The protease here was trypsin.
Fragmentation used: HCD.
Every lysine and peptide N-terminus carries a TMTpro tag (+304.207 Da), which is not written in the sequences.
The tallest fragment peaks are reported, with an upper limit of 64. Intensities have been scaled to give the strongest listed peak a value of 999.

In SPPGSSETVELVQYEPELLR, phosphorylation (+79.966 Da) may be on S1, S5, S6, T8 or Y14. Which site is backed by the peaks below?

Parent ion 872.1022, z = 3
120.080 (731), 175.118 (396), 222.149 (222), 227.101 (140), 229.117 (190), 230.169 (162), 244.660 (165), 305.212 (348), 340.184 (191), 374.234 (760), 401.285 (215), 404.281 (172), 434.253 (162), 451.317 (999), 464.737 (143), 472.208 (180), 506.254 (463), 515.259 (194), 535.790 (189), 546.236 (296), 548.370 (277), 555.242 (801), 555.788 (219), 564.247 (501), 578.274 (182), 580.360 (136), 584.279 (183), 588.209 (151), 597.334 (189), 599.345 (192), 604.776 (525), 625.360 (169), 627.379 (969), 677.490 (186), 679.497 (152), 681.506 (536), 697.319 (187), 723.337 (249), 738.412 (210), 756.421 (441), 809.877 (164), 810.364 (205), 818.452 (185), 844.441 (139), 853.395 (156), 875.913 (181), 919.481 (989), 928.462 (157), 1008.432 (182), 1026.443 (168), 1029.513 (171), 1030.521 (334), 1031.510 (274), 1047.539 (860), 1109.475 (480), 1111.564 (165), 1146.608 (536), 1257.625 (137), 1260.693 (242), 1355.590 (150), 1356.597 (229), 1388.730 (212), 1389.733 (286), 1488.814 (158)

Looking at b1 at 472.208 and b4 at 723.337, the match is with S1, not with S5. A modification at S1 accounts for b1 at 472.208, b4 at 723.337 and b5 at 810.364, whereas one at S6 does not. S1, not T8, is consistent with b1 at 472.208, b4 at 723.337 and b5 at 810.364. The site is S1, that is, S[+79.9663]PPGSSETVELVQYEPELLR.

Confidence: 0.99
Matched peaks:
y1	175.118
y3	401.285
y5	627.379
y6	756.421
y7	919.481
y8	1047.539
y9	1146.608
y11	1388.730
b1	472.208
b4	723.337
b5	810.364
b7	1026.443
b10	1355.590
y6-H2O	738.412
y8-NH3	1030.521
b4-H3PO4	625.360
b7-H3PO4	928.462
b7-H2O	1008.432
b8-H3PO4	1029.513
b8-H2O	1109.475
b10-H3PO4	1257.625
internal-PEL	340.184
whole tag	305.212
b10 iso1	1356.597
y11 iso1	1389.733